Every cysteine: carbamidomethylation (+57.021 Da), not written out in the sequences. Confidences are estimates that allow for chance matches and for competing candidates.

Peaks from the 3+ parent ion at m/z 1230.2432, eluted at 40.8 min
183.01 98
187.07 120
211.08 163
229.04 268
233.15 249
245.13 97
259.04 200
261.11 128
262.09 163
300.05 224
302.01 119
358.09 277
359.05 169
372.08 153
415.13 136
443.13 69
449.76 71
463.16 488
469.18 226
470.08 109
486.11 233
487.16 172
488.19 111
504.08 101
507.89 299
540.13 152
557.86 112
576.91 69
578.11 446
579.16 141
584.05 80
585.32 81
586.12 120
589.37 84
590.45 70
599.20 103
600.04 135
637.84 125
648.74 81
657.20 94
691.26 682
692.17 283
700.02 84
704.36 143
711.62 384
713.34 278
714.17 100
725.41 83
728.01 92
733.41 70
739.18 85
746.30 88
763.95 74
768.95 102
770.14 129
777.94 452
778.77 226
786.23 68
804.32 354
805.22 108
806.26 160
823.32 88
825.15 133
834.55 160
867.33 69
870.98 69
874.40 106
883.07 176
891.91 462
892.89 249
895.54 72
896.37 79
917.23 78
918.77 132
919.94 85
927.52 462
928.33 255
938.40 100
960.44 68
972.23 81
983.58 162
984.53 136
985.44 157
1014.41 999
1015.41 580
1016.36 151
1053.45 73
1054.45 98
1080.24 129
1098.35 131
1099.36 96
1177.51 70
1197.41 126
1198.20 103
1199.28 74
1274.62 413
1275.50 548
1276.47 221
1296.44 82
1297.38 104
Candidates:
- SGDEDIAHASDVVEELDAIDADFPYPLILDSNSR [99%]
Formula: C159H242N40O61 | Explained intensity: 49% | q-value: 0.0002 | Protein match: Mesoderm-expressed 2, isoform B (Mes2, Q9VNP3) | Taxon: Drosophila melanogaster | Measured neutral mass: 3687.708 Da | Stretches of unproven order: S1-D5, I6-A9, S10-D11, L16-D17, I19-D22, P26-L27, S31-N32, S33-R34
Peak identities: 262.09 -> y2, 358.09 -> y3-H2O, 463.16 -> y4, 486.11 -> b5-H2O, 504.08 -> b5, 507.89 -> y9^2, 578.11 -> y5, 579.16 -> y5 M+1, 589.37 -> y10^2, 599.20 -> b6-H2O or b12^2, 637.84 -> y11^2, 648.74 -> b13^2, 691.26 -> y6, 692.17 -> y6 M+1, 711.62 -> y12^2, 713.34 -> b14^2, 768.95 -> y13^2 or b15-H2O^2, 777.94 -> b15^2, 804.32 -> y7, 805.22 -> y7 M+1, 891.91 -> b17^2, 896.37 -> b9, 927.52 -> b18^2, 1014.41 -> y9, 1015.41 -> y9 M+1, 1098.35 -> b11, 1099.36 -> b11 M+1, 1177.51 -> y10, 1197.41 -> b12, 1274.62 -> y11, 1296.44 -> b13

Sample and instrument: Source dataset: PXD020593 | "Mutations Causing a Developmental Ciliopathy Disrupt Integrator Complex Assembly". The study's record names Drosophila melanogaster and Homo sapiens. The proteins underwent trypsin digestion. The instrument was Orbitrap Fusion. Fragment tolerance: 0.5 m/z.